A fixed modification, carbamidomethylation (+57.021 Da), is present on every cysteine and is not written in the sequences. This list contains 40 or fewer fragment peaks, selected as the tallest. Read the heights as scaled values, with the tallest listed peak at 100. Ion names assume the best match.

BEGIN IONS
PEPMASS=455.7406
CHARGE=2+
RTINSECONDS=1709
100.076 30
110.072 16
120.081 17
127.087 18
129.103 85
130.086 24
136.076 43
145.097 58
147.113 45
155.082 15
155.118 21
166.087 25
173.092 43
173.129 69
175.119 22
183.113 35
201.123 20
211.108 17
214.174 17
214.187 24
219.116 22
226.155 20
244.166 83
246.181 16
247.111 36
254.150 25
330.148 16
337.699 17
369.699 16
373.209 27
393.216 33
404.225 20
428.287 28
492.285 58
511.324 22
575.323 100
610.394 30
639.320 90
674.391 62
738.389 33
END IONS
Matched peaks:
- y1 +K, 147.113
- y2 +V, 246.181
- y3 +M(+15.99), 393.216
- y4 +V, 492.285
- y5 +M(+15.99), 639.320
- y6 +V, 738.389
- y6++, 369.699
- b2 +AT, 173.092
- y1-H2O, 129.103
- y1-NH3, 130.086
- y4-CH4SO, 428.287
- y5-CH4SO, 575.323
- y6-CH4SO, 674.391
- y6-CH4SO++, 337.699
- b2-H2O, 155.082
- b3-H2O, 254.150
- a2, 145.097
- a3, 244.166
Call: ATVM(+15.99)VM(+15.99)VK
Confidence: secure
Elemental formula: C38H71N9O12S2; Calculated monoisotopic mass: 909.4664 Da; Mass error: +0.3 ppm; Share of listed intensity explained: 59%; Bond coverage: 6 of 7; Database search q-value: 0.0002

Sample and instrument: Antibody cross-linked to CNBr-activated Sepharose 4B, pull-down from membrane or nuclear extracts; target band excised from Coomassie-stained SDS-PAGE, in-gel digested; LC-MS/MS on Q Exactive or LTQ Orbitrap Velos. Recorded for this sample: material: SDS-PAGE gel band of immunoprecipitate; treatment: immunoprecipitation with monoclonal antibody; extract: antibody pull-down, in-gel digest. Proteins were subjected to digestion with trypsin. Fragmentation | HCD.